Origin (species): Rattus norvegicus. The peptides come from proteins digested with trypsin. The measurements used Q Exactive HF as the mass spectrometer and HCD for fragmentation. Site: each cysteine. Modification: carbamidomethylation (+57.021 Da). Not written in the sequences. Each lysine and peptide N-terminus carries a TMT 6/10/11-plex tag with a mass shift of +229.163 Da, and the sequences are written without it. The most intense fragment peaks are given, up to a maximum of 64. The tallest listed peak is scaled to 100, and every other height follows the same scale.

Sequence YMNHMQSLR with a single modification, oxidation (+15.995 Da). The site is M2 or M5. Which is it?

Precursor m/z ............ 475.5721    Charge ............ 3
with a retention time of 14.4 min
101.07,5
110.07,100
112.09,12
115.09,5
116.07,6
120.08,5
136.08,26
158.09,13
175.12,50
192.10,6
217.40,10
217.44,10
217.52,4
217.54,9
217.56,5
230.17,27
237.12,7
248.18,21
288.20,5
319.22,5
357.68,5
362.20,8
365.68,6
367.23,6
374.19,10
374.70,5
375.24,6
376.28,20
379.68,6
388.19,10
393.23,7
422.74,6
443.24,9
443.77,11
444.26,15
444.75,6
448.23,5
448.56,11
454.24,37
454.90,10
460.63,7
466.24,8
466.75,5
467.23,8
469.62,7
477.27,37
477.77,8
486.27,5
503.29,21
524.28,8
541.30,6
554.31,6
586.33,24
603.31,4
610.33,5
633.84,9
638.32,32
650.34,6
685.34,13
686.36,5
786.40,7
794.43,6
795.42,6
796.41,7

ion(s): b4^2+ at 388.19, b2 at 524.28 and b3 at 638.32 | fits: M5 | does not fit: M2. Localized to M5: YMNHM[Oxidation]QSLR.

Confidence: almost certain
Assignments: 110.07 immonium H, 175.12 y1, 638.32 b3, 230.17 tag ion, 136.08 immonium Y, 586.33 y5-CH4SO, 503.29 y4, 158.09 y1-NH3, 112.09 immonium R-NH3, 388.19 b4^2+, 524.28 b2, 393.23 b1, 375.24 y3, 650.34 y5, 379.68 b4-NH3^2+, 101.07 immonium Q, 486.27 y4-NH3, 610.33 a3, 288.20 y2